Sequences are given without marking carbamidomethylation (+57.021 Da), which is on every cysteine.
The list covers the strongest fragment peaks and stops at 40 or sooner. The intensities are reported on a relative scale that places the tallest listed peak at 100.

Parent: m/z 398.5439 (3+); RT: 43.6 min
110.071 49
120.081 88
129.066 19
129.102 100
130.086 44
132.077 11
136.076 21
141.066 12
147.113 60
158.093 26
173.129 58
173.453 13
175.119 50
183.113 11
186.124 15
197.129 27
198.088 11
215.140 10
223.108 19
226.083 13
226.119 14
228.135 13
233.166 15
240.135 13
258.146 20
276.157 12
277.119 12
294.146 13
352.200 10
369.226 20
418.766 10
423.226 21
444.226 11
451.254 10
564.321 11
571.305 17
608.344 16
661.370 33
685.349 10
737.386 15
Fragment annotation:
147.11 y1 +K
276.16 y2 +E
423.23 y3 +F
608.34 y5 +GK
737.39 y6 +E
129.10 y1-H2O
130.09 y1-NH3
258.15 y2-H2O
198.09 b2-H2O
120.08 imm(F)
ID: TNQIEGKFEK (99%)
Modified residues: none; Elemental formula: C52H84N14O18; Theoretical neutral mass: 1192.6088 Da; Precursor mass error: +0.9 ppm; Matched intensity: 41%; Cleavages seen: 5 of 9; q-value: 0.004; Source protein: Orotate phosphoribosyltransferase (pyrE, P58856); Organism: Fusobacterium nucleatum; Precursor neutral mass: 1192.610 Da

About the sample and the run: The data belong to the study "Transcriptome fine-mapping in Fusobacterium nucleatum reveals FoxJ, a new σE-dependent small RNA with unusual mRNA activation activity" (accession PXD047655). Source species: Fusobacterium nucleatum subsp. nucleatum ATCC 23726. The sample: strain: ATCC 23726; material: cells; genome: NZ_CP028109.1. Proteins were proteolysed with trypsin. The fragmentation method was HCD, and the measurements were made on Orbitrap Fusion.